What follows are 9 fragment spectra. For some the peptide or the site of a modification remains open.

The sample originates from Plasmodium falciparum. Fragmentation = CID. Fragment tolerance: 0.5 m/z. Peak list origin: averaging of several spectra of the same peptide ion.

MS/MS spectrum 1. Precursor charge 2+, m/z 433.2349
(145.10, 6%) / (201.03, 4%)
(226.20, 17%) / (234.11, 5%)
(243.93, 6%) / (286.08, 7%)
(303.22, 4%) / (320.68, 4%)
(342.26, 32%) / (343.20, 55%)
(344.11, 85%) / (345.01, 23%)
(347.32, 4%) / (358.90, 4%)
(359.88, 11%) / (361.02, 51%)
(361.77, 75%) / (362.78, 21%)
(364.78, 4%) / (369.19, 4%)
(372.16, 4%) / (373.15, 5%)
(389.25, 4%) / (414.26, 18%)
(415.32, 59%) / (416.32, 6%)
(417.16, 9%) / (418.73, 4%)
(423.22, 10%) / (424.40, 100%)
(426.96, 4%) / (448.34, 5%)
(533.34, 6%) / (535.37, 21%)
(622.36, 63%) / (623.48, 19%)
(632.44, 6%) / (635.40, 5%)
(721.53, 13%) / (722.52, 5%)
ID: GSVSSTISK
Posterior probability: 0.99
Close rivals: -
What each peak is: 145.10 = b2, 226.20 = b3-H2O, 234.11 = y2, 347.32 = y3, 424.40 = prec-H2O++, 448.34 = y4, 535.37 = y5, 622.36 = y6, 623.48 = y6 isotope, 632.44 = b7, 721.53 = y7, 722.52 = y7 isotope

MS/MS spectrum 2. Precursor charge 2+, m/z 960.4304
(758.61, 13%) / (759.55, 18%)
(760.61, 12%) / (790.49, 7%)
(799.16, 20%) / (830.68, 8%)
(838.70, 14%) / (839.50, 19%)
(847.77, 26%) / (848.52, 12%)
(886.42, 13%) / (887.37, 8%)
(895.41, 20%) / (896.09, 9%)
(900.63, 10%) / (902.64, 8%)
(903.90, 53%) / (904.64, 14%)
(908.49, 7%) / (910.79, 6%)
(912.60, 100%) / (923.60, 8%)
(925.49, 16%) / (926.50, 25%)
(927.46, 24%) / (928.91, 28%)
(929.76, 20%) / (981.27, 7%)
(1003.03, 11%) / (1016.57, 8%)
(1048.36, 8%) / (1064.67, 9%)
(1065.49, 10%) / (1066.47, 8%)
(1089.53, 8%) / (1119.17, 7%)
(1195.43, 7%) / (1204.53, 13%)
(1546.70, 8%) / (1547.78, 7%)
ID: NIFNDNNYS[Phospho]PSNSLLK
Posterior probability: 0.50
Close rivals: NIFNDNNYSPSNS[Phospho]LLK (0.20); NIFNDNNYSPS[Phospho]NSLLK (0.15)
Positional isomers that this scan does not fully resolve.
What each peak is (top candidate): 758.61 = y7, 903.90 = y15++, 908.49 = y8-NH3, 925.49 = y8

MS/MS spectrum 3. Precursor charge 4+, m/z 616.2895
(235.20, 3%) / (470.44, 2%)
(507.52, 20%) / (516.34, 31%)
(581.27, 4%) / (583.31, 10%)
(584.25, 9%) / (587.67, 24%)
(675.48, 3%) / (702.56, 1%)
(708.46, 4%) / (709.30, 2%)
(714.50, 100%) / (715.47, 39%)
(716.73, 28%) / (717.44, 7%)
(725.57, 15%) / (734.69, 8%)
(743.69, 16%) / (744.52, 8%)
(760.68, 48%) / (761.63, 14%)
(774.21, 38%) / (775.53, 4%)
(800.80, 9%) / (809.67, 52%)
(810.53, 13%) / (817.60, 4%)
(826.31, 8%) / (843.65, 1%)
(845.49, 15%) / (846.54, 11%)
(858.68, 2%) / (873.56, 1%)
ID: YKFS[Phospho]NEKDLLNNAMPHFWK
Posterior probability: 0.70
Close rivals: Y[Phospho]KFSNEKDLLNNAMPHFWK (0.15)
Positional isomers that this scan does not fully resolve.
What each peak is (top candidate): 507.52 = b13-H3PO4+++, 675.48 = y16+++, 714.50 = y5, 715.47 = y5 isotope, 716.73 = b11++, 743.69 = y12++, 760.68 = b13-H3PO4++, 774.21 = b12++, 800.80 = b13-H2O++ or b13-NH3++, 809.67 = b13++, 826.31 = b14-H3PO4++, 845.49 = y6

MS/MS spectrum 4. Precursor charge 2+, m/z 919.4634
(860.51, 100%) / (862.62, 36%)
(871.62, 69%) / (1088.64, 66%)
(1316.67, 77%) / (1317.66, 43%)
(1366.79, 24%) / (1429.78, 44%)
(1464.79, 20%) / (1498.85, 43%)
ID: KLS[Phospho]IDLLDEELDNLK
Posterior probability: 0.90
Close rivals: -
What each peak is: 860.51 = y7, 1088.64 = y9, 1316.67 = y11, 1317.66 = y11 isotope, 1366.79 = b12-H3PO4, 1429.78 = y12, 1464.79 = b12, 1498.85 = y13-H3PO4

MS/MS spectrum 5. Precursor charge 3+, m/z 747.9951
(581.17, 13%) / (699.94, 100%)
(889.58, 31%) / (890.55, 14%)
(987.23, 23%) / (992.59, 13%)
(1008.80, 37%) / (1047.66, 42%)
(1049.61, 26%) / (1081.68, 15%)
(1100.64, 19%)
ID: HNMDHINNS[Phospho]PIQEEKNNK
Posterior probability: 0.60
Close rivals: -
What each peak is: 889.58 = y7, 890.55 = y7 isotope, 987.23 = y16-H2O++

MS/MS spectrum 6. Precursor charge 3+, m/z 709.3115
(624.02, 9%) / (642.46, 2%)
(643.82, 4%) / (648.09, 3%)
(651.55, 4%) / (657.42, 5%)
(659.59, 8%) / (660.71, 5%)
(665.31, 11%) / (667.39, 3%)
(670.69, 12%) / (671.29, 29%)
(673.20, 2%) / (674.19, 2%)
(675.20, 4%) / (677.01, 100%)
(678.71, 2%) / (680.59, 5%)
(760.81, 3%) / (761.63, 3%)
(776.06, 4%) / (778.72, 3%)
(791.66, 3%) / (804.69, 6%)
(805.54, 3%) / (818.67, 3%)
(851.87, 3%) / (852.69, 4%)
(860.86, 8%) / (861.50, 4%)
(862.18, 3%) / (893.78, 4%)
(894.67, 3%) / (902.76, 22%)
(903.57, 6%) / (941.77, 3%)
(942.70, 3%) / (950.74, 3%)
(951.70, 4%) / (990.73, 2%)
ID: SHTLS[Phospho]HHHNNNYLTNEK
Posterior probability: 0.35
Close rivals: SHT[Phospho]LSHHHNNNYLTNEK (0.30); S[Phospho]HTLSHHHNNNYLTNEK (0.25); SHTLSHHHNNNYLT[Phospho]NEK (0.05)
Positional isomers that this scan does not fully resolve.
What each peak is (top candidate): 624.02 = y10++, 671.29 = b11-H2O++, 677.01 = prec-H3PO4+++, 902.76 = y15-H3PO4++

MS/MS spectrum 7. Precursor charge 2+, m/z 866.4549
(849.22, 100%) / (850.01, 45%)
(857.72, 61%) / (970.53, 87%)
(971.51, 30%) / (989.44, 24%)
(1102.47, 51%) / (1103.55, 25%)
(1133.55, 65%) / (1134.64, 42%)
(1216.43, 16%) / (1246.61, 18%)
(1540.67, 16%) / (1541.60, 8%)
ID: IENELYNLINNNIR
Posterior probability: 0.90
Close rivals: -
What each peak is: 857.72 = prec-H2O++, 970.53 = y8, 971.51 = y8 isotope, 989.44 = b8, 1102.47 = b9, 1103.55 = b9 isotope, 1133.55 = y9, 1134.64 = y9 isotope, 1216.43 = b10, 1246.61 = y10, 1540.67 = b13-NH3, 1541.60 = b13-NH3 isotope

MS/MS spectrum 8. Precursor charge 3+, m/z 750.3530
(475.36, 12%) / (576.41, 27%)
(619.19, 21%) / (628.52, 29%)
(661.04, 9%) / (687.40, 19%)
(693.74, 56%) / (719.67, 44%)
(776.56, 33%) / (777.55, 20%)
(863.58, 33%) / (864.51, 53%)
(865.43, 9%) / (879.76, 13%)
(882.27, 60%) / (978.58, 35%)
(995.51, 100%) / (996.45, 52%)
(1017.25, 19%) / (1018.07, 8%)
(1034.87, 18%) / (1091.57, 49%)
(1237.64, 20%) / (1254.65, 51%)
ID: KNS[Phospho]EQNTIYNNSSITNTIK
Posterior probability: 0.85
Close rivals: -
What each peak is: 475.36 = y4, 576.41 = y5, 693.74 = b11++, 776.56 = y7, 777.55 = y7 isotope, 863.58 = y8, 882.27 = b7, 995.51 = b8 or b17++, 1091.57 = y10, 1237.64 = y11-NH3, 1254.65 = y11

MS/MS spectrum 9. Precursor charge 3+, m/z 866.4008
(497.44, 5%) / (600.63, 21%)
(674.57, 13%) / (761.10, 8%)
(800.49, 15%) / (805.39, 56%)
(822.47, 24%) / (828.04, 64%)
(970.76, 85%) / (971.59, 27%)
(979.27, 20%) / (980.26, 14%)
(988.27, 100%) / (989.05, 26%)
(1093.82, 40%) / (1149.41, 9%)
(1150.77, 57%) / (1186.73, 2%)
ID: ALLNISS[Phospho]DNELFKNNEDTTHNK
Posterior probability: 0.40
Close rivals: ALLNIS[Phospho]SDNELFKNNEDTTHNK (0.35); ALLNISSDNELFKNNEDTT[Phospho]HNK (0.05); ALLNISSDNELFKNNEDT[Phospho]THNK (0.05)
Positional isomers that this scan does not fully resolve.
What each peak is (top candidate): 497.44 = a5, 600.63 = y10++ or y5, 674.57 = y11++, 805.39 = y20+++, 988.27 = y17-H3PO4++, 1093.82 = y18++, 1150.77 = y19++